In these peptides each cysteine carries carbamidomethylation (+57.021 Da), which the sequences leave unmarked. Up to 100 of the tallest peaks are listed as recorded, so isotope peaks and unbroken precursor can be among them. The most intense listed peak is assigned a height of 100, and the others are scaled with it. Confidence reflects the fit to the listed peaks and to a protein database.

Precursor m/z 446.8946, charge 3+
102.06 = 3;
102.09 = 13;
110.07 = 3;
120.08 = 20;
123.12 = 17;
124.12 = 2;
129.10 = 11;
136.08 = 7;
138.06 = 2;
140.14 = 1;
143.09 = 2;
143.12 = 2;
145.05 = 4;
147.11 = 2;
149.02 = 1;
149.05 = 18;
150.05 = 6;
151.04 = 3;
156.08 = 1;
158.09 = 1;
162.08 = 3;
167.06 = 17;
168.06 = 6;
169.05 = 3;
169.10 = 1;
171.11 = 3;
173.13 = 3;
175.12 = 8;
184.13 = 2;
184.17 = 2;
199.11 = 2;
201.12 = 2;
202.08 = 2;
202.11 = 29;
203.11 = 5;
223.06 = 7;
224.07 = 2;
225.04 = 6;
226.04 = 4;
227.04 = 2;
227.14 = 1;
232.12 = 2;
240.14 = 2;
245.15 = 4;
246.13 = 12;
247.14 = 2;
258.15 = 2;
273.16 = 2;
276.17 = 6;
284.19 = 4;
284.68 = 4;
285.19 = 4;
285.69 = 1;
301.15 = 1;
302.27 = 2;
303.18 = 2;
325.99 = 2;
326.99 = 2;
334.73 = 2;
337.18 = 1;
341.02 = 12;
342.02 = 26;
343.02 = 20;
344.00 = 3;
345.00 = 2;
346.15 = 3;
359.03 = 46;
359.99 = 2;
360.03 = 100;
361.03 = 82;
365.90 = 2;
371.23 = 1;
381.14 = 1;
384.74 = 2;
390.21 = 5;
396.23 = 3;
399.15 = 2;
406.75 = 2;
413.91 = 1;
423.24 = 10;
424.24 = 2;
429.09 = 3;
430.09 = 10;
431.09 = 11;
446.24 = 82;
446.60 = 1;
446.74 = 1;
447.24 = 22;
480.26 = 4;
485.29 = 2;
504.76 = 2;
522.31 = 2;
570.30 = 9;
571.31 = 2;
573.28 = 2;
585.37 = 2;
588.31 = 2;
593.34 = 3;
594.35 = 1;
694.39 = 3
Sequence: IKEPDGEFFTR
ID confidence: probable
Other possibilities: none
PTMs: none; Chemical formula: C61H91N15O19; Theoretical neutral mass: 1337.6616 Da; Share of listed intensity explained: 8%; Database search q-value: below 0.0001; Source protein: Violaxanthin de-epoxidase, chloroplast (VDE, D7FY70); Observed mass: 1337.662 Da; Stretches of unproven order: I1-E3, P4-E7
Peak labels:
imm E	102.06
imm F	120.08
y1-NH3	158.09
y1	175.12
y2	276.17
b3	371.23
y3	423.24
y3 isotope	424.24
y4	570.30
y4 isotope	571.31

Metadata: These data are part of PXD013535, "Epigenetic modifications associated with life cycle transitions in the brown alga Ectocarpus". Derived from Ectocarpus siliculosus. Sample details: strain: Ec32; material: histones from isolated nuclei; extract: acid-extracted histones, SDS-PAGE gel band, protease digest. Proteolysis: trypsin. Data were collected with HCD fragmentation on Q Exactive HF-X.